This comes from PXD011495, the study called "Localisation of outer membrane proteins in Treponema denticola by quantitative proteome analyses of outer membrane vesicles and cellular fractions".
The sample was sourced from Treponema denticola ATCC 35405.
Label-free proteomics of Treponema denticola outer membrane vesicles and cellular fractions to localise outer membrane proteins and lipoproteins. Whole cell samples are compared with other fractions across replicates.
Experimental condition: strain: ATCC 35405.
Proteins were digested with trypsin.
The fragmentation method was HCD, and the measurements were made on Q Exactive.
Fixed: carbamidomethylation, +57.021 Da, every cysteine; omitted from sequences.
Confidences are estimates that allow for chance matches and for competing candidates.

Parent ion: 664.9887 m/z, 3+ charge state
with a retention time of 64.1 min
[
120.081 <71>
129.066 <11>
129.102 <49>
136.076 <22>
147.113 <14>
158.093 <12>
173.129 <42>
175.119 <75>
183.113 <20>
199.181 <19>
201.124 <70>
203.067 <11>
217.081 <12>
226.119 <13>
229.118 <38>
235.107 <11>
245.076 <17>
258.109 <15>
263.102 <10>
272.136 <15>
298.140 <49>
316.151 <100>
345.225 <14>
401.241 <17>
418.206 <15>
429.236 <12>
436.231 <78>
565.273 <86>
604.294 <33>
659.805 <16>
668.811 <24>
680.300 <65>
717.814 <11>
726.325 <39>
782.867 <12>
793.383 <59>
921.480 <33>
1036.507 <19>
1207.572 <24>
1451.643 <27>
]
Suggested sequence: LSDLIDEGNDKLDFNER
Match confidence: confident, 99%
Other possibilities: none found
Mods: none; Molecular formula: C84H133N23O33; Precursor mass error: +0.3 ppm; Bonds covered: 13 of 16; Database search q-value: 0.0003; Taxon: Treponema denticola; Precursor neutral mass: 1991.944 Da
Assignments:
m/z 175.119: y1 +R
m/z 418.206: y3 +NE
m/z 565.273: y4 +F
m/z 680.300: y5 +D
m/z 793.383: y6 +L
m/z 921.480: y7 +K
m/z 1036.507: y8 +D
m/z 1207.572: y10 +GN
m/z 604.294: y10^2
m/z 668.811: y11^2 +E
m/z 1451.643: y12 +D
m/z 726.325: y12^2
m/z 782.867: y13^2 +I
m/z 201.124: b2 +LS
m/z 316.151: b3 +D
m/z 429.236: b4 +L
m/z 158.093: y1-NH3
m/z 659.805: y11-H2O^2
m/z 717.814: y12-NH3^2
m/z 183.113: b2-H2O
m/z 298.140: b3-H2O
m/z 173.129: a2
m/z 401.241: a4
m/z 203.067: int. SD
m/z 217.081: int. DE-CO
m/z 229.118: int. DL
m/z 235.107: int. DF-CO
m/z 245.076: int. DE
m/z 263.102: int. DF
m/z 120.081: Imm-F